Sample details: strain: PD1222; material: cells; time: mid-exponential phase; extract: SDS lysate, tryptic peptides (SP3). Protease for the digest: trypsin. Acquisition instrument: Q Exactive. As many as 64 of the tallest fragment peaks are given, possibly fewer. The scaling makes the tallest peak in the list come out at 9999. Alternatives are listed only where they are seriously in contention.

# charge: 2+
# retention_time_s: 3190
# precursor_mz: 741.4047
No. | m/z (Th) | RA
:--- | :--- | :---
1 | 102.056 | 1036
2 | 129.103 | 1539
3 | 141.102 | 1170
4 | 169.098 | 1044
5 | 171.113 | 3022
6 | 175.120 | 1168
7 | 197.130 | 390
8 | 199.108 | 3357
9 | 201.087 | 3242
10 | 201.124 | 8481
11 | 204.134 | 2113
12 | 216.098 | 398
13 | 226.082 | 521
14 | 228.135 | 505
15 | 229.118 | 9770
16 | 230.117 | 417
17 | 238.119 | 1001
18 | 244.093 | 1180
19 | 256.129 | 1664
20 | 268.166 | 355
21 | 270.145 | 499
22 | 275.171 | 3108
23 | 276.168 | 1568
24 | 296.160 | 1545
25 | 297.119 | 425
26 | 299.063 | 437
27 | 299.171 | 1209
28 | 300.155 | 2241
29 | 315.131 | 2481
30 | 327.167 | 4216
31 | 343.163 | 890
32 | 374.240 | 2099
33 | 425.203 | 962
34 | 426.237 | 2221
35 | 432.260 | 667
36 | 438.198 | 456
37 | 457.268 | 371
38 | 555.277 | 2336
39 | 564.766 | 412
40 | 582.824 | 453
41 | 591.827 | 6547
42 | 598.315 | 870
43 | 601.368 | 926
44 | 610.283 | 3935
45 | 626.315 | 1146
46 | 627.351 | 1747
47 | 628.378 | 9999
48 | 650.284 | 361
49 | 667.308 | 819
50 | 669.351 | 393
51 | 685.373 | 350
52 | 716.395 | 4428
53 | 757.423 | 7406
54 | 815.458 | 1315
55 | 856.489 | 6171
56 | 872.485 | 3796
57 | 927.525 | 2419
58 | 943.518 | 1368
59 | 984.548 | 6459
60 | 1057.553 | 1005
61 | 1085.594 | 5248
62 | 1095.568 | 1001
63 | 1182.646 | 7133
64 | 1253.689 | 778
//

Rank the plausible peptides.
DIAPTGAVEPVGVTR [almost certain]

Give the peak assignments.
imm E 102.056
internal AP-CO 141.102
internal AP 169.098
internal AV 171.113
y1 175.120
internal PV 197.130
internal PT 199.108
a2 201.124
internal GAV 228.135
b2 229.118
internal PTG-H2O 238.119
internal PTG 256.129
internal APT 270.145
y2 276.168
b3 300.155
internal APTG 327.167
internal PTGAV 426.237
y4 432.260
b6 555.277
y12-H2O 2+ 582.824
y12 2+ 591.827
b7 626.315
y13 2+ 627.351
y6 628.378
y7 757.423
y8 856.489
y9 927.525
y10 984.548
y11 1085.594
y12 1182.646
y13 1253.689

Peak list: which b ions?
b2, b3, b6 and b7.

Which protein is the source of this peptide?
Antifreeze glycopeptide polyprotein (Pden_1280, A1B1J1), residues 65 to 79.

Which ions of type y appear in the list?
y1, y2, y4, y6, y7, y8, y9, y10, y11, y12 and y13.

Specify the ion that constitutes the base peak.
m/z 628.378 = y6; the last 6 residues (PVGVTR), charge 1+.